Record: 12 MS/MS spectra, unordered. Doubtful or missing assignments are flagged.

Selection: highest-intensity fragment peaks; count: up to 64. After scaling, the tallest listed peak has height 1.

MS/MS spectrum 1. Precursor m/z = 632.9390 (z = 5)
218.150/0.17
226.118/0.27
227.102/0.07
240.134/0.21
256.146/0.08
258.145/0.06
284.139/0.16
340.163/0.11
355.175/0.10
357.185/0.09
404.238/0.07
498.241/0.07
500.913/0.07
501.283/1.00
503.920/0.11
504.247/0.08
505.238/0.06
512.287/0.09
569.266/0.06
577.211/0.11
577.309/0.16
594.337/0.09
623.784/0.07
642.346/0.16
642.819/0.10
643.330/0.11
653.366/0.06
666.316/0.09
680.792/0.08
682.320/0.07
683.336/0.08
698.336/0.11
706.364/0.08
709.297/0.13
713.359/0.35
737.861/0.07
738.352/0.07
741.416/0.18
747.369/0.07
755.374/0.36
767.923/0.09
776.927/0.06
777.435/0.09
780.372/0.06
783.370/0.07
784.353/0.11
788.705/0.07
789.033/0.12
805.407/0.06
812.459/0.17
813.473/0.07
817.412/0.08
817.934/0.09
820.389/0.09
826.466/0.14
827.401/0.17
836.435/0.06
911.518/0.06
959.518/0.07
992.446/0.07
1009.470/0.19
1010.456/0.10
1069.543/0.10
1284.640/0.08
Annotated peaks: 218.150 = y2, 226.118 = internal-PQ, 240.134 = internal-EK-H2O, 256.146 = internal-PW-CO, 258.145 = internal-EK, 284.139 = internal-PW, 340.163 = internal-PQN, 355.175 = internal-PWA, 357.185 = y6++, 501.283 = y4, 503.920 = y14+++, 642.346 = b6, 642.819 = y12++, 653.366 = b12-H2O++, 698.336 = y13-NH3++, 713.359 = y6, 741.416 = b7, 755.374 = y14++, 767.923 = b14-H2O++, 776.927 = b14++, 777.435 = b14++ M+1, 812.459 = b8, 826.466 = b15++, 827.401 = y7, 959.518 = b9, 1069.543 = y10, 1284.640 = y12
Peptide matches:
#1 LVEKGDVAFVKHQTVPQNTGGKNPDPWAK [very likely, 90%]

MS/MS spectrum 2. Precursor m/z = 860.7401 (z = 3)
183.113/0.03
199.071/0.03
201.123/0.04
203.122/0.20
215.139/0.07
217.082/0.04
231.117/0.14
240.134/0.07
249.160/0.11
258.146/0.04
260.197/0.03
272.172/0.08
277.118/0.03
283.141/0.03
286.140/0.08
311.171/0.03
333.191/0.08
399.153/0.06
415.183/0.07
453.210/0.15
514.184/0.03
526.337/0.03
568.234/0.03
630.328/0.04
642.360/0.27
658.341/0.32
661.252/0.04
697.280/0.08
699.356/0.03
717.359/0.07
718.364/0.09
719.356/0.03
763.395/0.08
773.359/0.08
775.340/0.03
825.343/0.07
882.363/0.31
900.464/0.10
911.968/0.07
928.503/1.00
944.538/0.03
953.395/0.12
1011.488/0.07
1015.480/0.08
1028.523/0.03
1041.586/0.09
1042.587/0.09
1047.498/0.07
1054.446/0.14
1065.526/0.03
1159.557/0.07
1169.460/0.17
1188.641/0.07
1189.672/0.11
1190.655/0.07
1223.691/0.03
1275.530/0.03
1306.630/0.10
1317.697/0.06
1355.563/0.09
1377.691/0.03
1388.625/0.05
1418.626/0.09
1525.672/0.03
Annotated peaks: 453.210 = y3, 568.234 = y4, 697.280 = y5, 825.343 = y6, 882.363 = y7, 953.395 = y8, 1054.446 = y9, 1169.460 = y10, 1355.563 = y11
Peptide matches:
#1 (+43.01)-EVDGKQVELALWDTAGQEDYDR [very likely, 90%]

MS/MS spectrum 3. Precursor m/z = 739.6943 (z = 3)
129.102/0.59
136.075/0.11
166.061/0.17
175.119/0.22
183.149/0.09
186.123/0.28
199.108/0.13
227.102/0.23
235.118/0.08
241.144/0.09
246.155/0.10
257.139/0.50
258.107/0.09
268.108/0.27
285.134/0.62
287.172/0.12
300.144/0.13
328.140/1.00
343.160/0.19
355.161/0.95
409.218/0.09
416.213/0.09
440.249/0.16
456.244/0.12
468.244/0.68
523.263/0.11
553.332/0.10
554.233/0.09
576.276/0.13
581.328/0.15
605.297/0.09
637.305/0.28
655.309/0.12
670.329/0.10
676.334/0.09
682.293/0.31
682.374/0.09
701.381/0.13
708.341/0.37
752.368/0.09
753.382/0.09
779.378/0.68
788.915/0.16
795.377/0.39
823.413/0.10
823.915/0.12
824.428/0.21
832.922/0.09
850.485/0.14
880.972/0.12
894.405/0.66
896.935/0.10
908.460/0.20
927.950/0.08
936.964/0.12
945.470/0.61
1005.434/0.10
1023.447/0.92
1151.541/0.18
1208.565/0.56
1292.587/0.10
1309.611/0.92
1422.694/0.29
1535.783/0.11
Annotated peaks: 136.075 = imm. Y, 175.119 = y1, 186.123 = internal-GK, 199.108 = internal-PE-CO, 227.102 = internal-PE, 235.118 = internal-HP, 246.155 = y2, 258.107 = internal-EQ, 287.172 = internal-TGK, 300.144 = a2, 328.140 = b2, 355.161 = internal-PEQ, 409.218 = y3, 416.213 = internal-TGKE, 468.244 = internal-PEQL, 523.263 = y4, 554.233 = b4, 576.276 = y10++, 581.328 = internal-PEQLI, 637.305 = y5, 655.309 = y12++, 676.334 = y18+++, 682.293 = b5, 682.374 = internal-PEQLIT, 708.341 = y6, 779.378 = y7, 795.377 = b6, 823.413 = y15-H2O++, 823.915 = y15-NH3++, 894.405 = y8, 896.935 = y16++, 908.460 = b7, 936.964 = y17-NH3++, 945.470 = y17++, 1005.434 = y9-H2O, 1023.447 = y9, 1151.541 = y10, 1208.565 = y11, 1292.587 = y12-NH3, 1309.611 = y12, 1422.694 = y13, 1535.783 = y14
Peptide matches:
#1 (+43.01)-FHPEQLITGKEDAANNYAR [near certain, 99%]

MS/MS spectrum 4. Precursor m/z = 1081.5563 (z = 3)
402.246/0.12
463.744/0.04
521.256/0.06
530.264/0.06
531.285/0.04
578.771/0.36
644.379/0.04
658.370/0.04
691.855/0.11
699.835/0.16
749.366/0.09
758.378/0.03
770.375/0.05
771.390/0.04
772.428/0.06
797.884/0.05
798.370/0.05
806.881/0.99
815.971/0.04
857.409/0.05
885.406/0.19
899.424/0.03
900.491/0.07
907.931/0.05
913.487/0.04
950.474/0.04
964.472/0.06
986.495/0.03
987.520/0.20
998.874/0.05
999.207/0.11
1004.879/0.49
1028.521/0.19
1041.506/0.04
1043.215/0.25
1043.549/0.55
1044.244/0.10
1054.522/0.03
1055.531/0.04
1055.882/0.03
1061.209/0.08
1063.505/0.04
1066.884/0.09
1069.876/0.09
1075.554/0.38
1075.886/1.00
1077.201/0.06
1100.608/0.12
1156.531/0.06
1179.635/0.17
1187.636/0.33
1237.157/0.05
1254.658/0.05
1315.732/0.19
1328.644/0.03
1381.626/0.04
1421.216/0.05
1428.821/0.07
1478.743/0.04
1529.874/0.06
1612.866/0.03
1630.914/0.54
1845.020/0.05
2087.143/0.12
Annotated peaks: 402.246 = y3, 521.256 = b9++, 531.285 = y4, 578.771 = b10++, 644.379 = y5, 658.370 = y11++, 699.835 = b12++, 749.366 = b13++, 770.375 = b7, 772.428 = y6, 797.884 = b14-H2O++, 798.370 = b14-NH3++, 806.881 = b14++, 857.409 = b15++, 885.406 = b8, 899.424 = b16-NH3++, 900.491 = y7, 907.931 = b16++, 964.472 = b17++, 987.520 = y8, 1004.879 = y26+++, 1028.521 = b18++, 1041.506 = b9, 1043.215 = y27+++, 1043.549 = y27+++ M+1, 1075.554 = precursor-H2O+++, 1075.886 = precursor-NH3+++, 1100.608 = y9, 1156.531 = b10, 1179.635 = y20++, 1187.636 = y10, 1237.157 = y21++, 1315.732 = y11, 1381.626 = b12-NH3, 1421.216 = b25++, 1428.821 = y12, 1529.874 = y13, 1630.914 = y14, 1845.020 = y16, 2087.143 = y18
Peptide matches:
#1 DDANVVRDRDLEVDTTLKSLSQQIENIR [near certain, 99%]

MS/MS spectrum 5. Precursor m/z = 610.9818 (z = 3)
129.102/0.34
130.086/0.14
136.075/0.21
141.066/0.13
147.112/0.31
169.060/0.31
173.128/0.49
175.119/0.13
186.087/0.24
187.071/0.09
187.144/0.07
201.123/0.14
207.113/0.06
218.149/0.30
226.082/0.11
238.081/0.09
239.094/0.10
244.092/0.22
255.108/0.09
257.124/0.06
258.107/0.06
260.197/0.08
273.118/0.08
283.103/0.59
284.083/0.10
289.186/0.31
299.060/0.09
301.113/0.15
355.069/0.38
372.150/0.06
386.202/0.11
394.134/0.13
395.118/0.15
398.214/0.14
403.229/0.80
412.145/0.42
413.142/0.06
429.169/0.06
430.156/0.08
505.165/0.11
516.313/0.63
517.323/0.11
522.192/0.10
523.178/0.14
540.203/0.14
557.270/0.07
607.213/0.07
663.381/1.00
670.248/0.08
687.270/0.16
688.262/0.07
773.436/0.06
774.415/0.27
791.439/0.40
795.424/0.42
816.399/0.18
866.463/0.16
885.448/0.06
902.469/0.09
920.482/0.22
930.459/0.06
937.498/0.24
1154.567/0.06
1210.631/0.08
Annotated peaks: 129.102 = y1-H2O, 130.086 = y1-NH3, 147.112 = y1, 201.123 = y2-NH3, 218.149 = y2, 257.124 = internal-NAA, 283.103 = internal-EGN-H2O, 289.186 = y3, 301.113 = internal-EGN, 372.150 = internal-NEQ, 386.202 = y4-NH3, 403.229 = y4, 429.169 = internal-GNEQ, 430.156 = internal-EGNE, 516.313 = y5, 663.381 = y6, 774.415 = y7-NH3, 791.439 = y7, 902.469 = y8-H2O, 920.482 = y8
Peptide matches:
#1 (+42.01)-NIEVLEGNEQFINAAK [near certain, 99%]

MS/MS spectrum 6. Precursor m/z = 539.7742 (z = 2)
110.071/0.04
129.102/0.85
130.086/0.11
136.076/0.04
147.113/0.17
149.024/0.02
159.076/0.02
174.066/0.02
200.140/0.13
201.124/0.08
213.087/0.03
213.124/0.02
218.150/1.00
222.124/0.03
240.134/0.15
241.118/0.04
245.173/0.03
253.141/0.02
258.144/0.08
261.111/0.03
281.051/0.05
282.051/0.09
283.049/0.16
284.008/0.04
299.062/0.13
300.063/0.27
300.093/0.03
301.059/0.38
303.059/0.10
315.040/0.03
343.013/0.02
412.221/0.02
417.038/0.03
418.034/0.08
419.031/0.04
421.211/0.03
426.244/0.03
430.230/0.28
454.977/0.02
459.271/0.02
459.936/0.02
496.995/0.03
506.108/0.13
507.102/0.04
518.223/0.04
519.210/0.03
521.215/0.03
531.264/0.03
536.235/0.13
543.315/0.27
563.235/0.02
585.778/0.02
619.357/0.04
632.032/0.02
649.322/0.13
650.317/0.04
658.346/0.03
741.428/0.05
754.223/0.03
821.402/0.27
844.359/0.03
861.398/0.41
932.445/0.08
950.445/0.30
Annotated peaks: 129.102 = y1-H2O, 130.086 = y1-NH3, 136.076 = imm. Y, 147.113 = y1, 200.140 = y2-H2O, 201.124 = y2-NH3, 213.087 = internal-PD, 218.150 = y2, 240.134 = b2-H2O, 241.118 = b2-NH3, 258.144 = b2, 412.221 = y4-H2O, 421.211 = b3, 430.230 = y4, 518.223 = b4-H2O, 519.210 = b4-NH3, 531.264 = precursor-NH3++, 536.235 = b4, 543.315 = y5, 649.322 = b5, 658.346 = y6, 821.402 = y7, 861.398 = b7, 932.445 = b8, 950.445 = y8
Peptide matches:
#1 KEYDLPDAK [near certain, 99%]

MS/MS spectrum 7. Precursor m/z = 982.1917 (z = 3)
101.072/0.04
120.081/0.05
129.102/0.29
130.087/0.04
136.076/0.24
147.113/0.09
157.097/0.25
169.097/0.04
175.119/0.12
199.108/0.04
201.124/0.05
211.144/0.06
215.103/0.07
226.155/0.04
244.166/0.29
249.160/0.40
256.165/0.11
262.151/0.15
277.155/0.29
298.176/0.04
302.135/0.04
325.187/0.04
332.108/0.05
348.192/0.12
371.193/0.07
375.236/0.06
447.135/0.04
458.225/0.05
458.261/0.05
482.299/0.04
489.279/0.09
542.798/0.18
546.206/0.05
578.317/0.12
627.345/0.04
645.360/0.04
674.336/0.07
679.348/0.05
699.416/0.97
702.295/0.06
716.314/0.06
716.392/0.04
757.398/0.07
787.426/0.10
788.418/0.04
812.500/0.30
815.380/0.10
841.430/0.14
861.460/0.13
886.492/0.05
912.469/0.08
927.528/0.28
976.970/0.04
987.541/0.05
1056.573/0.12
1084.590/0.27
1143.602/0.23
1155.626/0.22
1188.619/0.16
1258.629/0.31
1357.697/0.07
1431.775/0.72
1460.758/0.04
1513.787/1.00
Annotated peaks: 120.081 = imm. F, 129.102 = internal-GV-CO, 136.076 = imm. Y, 157.097 = internal-GV, 175.119 = y1, 201.124 = internal-IS, 211.144 = internal-IP, 215.103 = internal-VD, 249.160 = internal-YL-CO, 256.165 = internal-GVV, 262.151 = y2, 277.155 = internal-YL, 302.135 = internal-VDS, 325.187 = internal-PLN, 332.108 = internal-DSE, 371.193 = internal-GVVD, 375.236 = y3, 447.135 = internal-DSED, 489.279 = y4, 679.348 = y12++, 699.416 = y6, 716.392 = b11++, 757.398 = y14++, 812.500 = y7, 927.528 = y8, 1056.573 = y9, 1143.602 = y10, 1258.629 = y11, 1357.697 = y12, 1431.775 = b11, 1513.787 = y14
Peptide matches:
#1 (+43.01)-ELIPEYLNFIRGVVDSEDLPLNISR [very likely, 90%]

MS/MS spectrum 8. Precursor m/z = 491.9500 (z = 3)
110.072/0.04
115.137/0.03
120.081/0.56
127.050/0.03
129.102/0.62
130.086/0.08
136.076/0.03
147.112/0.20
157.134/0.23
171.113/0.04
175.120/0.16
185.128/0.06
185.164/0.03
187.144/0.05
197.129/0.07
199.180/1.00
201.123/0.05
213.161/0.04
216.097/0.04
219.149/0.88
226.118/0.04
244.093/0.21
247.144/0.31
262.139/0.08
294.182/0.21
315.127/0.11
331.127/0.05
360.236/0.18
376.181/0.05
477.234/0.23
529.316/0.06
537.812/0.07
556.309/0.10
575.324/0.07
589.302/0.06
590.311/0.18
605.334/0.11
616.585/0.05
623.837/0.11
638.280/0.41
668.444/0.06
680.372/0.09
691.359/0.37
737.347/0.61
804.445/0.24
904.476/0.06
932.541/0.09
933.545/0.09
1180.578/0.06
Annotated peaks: 129.102 = y1-H2O, 130.086 = y1-NH3, 147.112 = y1, 262.139 = y2, 376.181 = y3, 477.234 = y4, 590.311 = y5, 691.359 = y6, 804.445 = y7, 932.541 = y8, 933.545 = y8 M+1
Peptide matches:
#1 (+42.01)-TGKVNKITITNDK [very likely, 90%]

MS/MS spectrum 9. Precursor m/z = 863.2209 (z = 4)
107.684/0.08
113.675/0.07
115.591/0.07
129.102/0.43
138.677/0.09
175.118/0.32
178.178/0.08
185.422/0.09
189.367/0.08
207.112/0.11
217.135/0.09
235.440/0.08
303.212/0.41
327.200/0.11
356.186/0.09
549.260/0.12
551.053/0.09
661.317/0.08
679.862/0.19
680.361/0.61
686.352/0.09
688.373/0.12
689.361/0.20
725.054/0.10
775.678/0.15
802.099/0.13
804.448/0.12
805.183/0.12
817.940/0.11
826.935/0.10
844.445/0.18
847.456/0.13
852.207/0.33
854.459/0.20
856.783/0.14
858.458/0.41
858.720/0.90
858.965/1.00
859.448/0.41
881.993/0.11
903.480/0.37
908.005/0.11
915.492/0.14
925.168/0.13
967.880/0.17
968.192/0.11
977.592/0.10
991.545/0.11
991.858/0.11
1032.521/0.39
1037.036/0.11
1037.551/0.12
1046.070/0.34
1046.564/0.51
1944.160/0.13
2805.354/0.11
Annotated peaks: 175.118 = y1, 207.112 = a2, 303.212 = y2, 327.200 = internal-PTK, 549.260 = b5, 679.862 = y11++, 680.361 = y11++ M+1, 689.361 = y5, 725.054 = y18+++, 804.448 = y27++++, 817.940 = b14++, 844.445 = y21+++, 858.458 = precursor-H2O++++, 858.720 = precursor-NH3++++, 858.965 = precursor-NH3++++ M+1, 881.993 = b15++, 903.480 = y7, 908.005 = y15++, 1032.521 = y8, 1037.551 = b18-NH3++, 1046.070 = b18++, 1046.564 = b18++ M+1
Peptide matches:
#1 SFDKAKLKKTETQEKNTLPTKETIEQEKR isolated at M+1 [very likely, 85%]
#2 SFDKAKLKKTETQEKN(+0.98)TLPTKETIEQEKR [long shot, 5%]

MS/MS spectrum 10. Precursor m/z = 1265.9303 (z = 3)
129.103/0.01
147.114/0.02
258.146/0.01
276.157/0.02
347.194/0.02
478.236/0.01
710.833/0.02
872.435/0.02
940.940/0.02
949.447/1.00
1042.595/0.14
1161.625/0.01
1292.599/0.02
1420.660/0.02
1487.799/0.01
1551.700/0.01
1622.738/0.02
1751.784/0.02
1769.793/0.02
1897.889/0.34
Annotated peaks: 129.103 = a2, 147.114 = y1, 258.146 = y2-H2O, 276.157 = y2, 347.194 = y3, 478.236 = y4, 940.940 = b19-H2O++
Peptide matches:
#1 VGGDVNVEM(+15.99)DAAPGVDLSRILNEMRDQYEKMAEK [long shot, 30%]
#2 VGGDVNVEMDAAPGVDLSRILNEM(+15.99)RDQYEKMAEK [long shot, 30%]
#3 another sequence or form [toss-up, 40%]

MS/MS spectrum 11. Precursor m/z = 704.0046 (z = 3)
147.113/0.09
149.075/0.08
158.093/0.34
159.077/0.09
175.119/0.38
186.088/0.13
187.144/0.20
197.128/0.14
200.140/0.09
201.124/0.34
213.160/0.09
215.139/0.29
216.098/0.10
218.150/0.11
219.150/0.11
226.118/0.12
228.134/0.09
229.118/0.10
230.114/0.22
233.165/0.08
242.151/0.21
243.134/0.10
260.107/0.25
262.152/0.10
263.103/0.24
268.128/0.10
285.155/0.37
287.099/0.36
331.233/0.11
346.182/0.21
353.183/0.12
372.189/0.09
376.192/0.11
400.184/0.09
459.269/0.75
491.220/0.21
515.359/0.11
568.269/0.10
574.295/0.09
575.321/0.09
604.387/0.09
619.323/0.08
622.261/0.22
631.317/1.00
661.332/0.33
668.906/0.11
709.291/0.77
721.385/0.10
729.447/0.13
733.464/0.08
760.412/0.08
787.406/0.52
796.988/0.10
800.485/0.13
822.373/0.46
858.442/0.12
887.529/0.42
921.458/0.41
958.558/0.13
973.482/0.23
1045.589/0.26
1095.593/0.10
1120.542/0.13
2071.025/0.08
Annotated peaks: 158.093 = y1-NH3, 175.119 = y1, 215.139 = a2, 243.134 = b2, 262.152 = y2, 353.183 = b3-H2O, 376.192 = y3, 491.220 = y4, 622.261 = y5, 709.291 = y6, 822.373 = y7, 921.458 = y8
Peptide matches:
#1 ELQSQ(+0.98)ISDTSVVLSMDNSR [toss-up, 50%]
#2 ELQSQISDTSVVLSMDNSR isolated at M+1 [toss-up, 45%]

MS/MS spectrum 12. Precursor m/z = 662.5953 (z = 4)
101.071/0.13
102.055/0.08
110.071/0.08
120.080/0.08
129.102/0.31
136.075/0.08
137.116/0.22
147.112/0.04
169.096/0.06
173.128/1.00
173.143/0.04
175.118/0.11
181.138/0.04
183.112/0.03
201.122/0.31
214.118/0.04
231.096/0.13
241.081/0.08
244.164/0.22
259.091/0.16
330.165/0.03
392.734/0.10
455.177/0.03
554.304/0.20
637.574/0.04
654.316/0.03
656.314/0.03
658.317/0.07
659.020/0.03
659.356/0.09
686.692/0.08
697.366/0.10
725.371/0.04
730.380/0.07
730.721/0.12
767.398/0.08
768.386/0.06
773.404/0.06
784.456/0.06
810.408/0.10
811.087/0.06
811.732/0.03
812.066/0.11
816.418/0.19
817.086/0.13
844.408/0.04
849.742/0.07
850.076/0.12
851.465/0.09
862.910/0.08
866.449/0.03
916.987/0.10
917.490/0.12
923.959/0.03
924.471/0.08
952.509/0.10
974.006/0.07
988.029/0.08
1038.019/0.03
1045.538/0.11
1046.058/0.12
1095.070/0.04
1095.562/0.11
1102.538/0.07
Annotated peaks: 102.055 = imm. E, 110.071 = imm. H, 129.102 = y1-H2O, 147.112 = y1, 173.128 = a2, 183.112 = b2-H2O, 201.122 = b2, 231.096 = internal-EE-CO, 241.081 = internal-EE-H2O, 244.164 = y2, 259.091 = internal-EE, 330.165 = b3, 392.734 = y7++, 554.304 = y5-NH3, 659.020 = y18+++, 697.366 = y19+++, 730.380 = y20+++, 730.721 = y20+++ M+1, 773.404 = y21+++, 784.456 = y7, 816.418 = y22+++, 851.465 = y15++, 916.987 = y16++, 917.490 = y16++ M+1, 952.509 = y17++, 988.029 = y18++, 1045.538 = y19++, 1095.070 = y20++
Peptide matches:
#1 TVEEVDAAMNARPHKVDGRVVEPK [very likely, 90%]

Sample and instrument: The sample originates from Homo sapiens. Fragmentation was done with HCD.